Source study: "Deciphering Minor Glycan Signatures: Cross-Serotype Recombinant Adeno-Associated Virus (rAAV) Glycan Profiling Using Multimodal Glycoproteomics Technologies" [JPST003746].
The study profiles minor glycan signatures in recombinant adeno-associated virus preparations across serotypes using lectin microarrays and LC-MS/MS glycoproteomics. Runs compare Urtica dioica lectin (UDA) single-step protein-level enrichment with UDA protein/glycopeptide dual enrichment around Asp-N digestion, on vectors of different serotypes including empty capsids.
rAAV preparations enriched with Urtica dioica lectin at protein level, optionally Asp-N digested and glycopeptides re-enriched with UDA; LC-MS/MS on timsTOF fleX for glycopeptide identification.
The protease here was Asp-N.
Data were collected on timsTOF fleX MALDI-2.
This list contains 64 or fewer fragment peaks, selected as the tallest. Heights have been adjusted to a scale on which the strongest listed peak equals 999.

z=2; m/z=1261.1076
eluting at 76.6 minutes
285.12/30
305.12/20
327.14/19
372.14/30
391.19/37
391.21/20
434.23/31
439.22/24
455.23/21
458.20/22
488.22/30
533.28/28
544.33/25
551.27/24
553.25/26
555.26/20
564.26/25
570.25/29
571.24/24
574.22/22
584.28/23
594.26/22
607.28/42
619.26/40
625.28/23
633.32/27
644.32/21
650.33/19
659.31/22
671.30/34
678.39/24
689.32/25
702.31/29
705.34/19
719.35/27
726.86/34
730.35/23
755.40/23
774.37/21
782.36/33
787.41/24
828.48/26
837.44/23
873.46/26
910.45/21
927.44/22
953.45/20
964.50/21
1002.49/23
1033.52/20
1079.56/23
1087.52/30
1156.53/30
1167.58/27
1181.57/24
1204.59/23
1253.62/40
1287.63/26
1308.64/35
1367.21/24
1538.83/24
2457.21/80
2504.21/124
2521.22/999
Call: DKFFPM(+15.99)SGVMIFGKESAGASNTAL
Match confidence: 45%
Next best: DKFFPMSGVM(+15.99)IFGKESAGASNTAL (15%)
Positional isomers that this scan does not fully resolve.
Neutral mass: 2520.201 Da
Fragment ions under the best match:
285.12/30 [n/a]
305.12/20 [n/a]
327.14/19 [n/a]
372.14/30 [n/a]
391.19/37 [b3]
391.21/20 [n/a]
434.23/31 [n/a]
439.22/24 [n/a]
455.23/21 [n/a]
458.20/22 [n/a]
488.22/30 [n/a]
533.28/28 [n/a]
544.33/25 [n/a]
551.27/24 [n/a]
553.25/26 [n/a]
555.26/20 [n/a]
564.26/25 [n/a]
570.25/29 [n/a]
571.24/24 [n/a]
574.22/22 [n/a]
584.28/23 [n/a]
594.26/22 [n/a]
607.28/42 [n/a]
619.26/40 [n/a]
625.28/23 [n/a]
633.32/27 [y7]
644.32/21 [n/a]
650.33/19 [n/a]
659.31/22 [n/a]
671.30/34 [n/a]
678.39/24 [n/a]
689.32/25 [n/a]
702.31/29 [n/a]
705.34/19 [n/a]
719.35/27 [n/a]
726.86/34 [n/a]
730.35/23 [n/a]
755.40/23 [n/a]
774.37/21 [y9-NH3]
782.36/33 [b6]
787.41/24 [n/a]
828.48/26 [n/a]
837.44/23 [n/a]
873.46/26 [n/a]
910.45/21 [n/a]
927.44/22 [n/a]
953.45/20 [n/a]
964.50/21 [n/a]
1002.49/23 [n/a]
1033.52/20 [n/a]
1079.56/23 [n/a]
1087.52/30 [y12-H2O]
1156.53/30 [b10]
1167.58/27 [n/a]
1181.57/24 [n/a]
1204.59/23 [n/a]
1253.62/40 [n/a]
1287.63/26 [n/a]
1308.64/35 [n/a]
1367.21/24 [n/a]
1538.83/24 [n/a]
2457.21/80 [n/a]
2504.21/124 [n/a]
2521.22/999 [prec]